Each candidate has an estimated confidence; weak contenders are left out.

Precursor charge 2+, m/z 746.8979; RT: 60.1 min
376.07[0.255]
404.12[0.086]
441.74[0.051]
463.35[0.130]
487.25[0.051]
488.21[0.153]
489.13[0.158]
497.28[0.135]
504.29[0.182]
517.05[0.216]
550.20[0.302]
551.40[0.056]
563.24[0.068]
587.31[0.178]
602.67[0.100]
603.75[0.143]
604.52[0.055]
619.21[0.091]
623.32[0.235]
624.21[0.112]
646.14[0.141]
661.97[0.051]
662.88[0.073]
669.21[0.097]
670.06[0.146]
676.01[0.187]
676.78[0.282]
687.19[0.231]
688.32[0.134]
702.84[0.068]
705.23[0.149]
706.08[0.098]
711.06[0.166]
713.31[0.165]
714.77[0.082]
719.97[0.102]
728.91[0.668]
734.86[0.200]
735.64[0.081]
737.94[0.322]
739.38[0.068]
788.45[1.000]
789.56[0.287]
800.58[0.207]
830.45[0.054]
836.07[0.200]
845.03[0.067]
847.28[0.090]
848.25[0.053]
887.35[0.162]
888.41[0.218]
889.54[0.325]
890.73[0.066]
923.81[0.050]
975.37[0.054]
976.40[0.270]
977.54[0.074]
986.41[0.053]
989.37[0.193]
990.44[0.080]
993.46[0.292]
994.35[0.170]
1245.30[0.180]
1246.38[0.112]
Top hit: [TMT6plex]-EEDNADTLK[TMT6plex], 0.90
Mass error: -0.7 ppm
Explained intensity: 23%
Protein match: Protein prune homolog 2 (Prune2, Q52KR3)
Protein positions: 803-811
Organism: Mus musculus
Order taken from the database: E1-E2, D3-A5, D6-T7
Matched peaks: 376.07 y1, 489.13 y2, 705.23 y4, 488.21 b2, 788.45 b5, 986.41 b7-H2O, 737.94 p-H2O²⁺, 789.56 b5 13C

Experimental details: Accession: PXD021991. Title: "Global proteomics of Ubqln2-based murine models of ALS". Species listed for the study: Homo sapiens and Mus musculus. Sample conditions: material: hippocampus; tmt channels: Ubqln2 knockout and wild type littermates mixed; method: TMT10-plex SPS-MS3, Orbitrap Fusion; fraction: 10. The digest was prepared with trypsin. Fragmentation by CID. Low-resolution MS/MS; allow 0.5 m/z on fragment masses.